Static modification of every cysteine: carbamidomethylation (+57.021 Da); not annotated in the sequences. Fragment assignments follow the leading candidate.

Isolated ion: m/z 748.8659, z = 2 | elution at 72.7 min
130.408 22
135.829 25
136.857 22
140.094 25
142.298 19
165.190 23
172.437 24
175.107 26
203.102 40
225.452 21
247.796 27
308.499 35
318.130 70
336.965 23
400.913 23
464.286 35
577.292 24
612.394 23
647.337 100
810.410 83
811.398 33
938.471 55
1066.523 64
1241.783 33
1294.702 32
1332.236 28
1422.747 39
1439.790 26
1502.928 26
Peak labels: 647.337 = y5+; 810.410 = y6+ +Y; 938.471 = y7+ +Q; 1066.523 = y8+ +Q; 203.102 = b2+ +TT; 318.130 = b3+ +D; 175.107 = a2+
First choice: TTDLQQYGNK(succ)TK, probability 0.70; alternatively TTDLQQYGNKTK(succ), probability 0.25
The site of the modification is ambiguous.
Source protein: Uncharacterized mitochondrial membrane protein FMP10 (FMP10, P40098)
Residues: 201-212
Taxon: Saccharomyces cerevisiae

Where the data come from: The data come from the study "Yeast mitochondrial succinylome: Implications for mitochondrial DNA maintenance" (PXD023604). Source species: Saccharomyces cerevisiae. Sample details: material: mitochondria (mitoplasts); genotype: wild type; extract: anti-succinyllysine enrichment. Proteins were cut into peptides with trypsin. Acquired on LTQ Orbitrap Elite with HCD.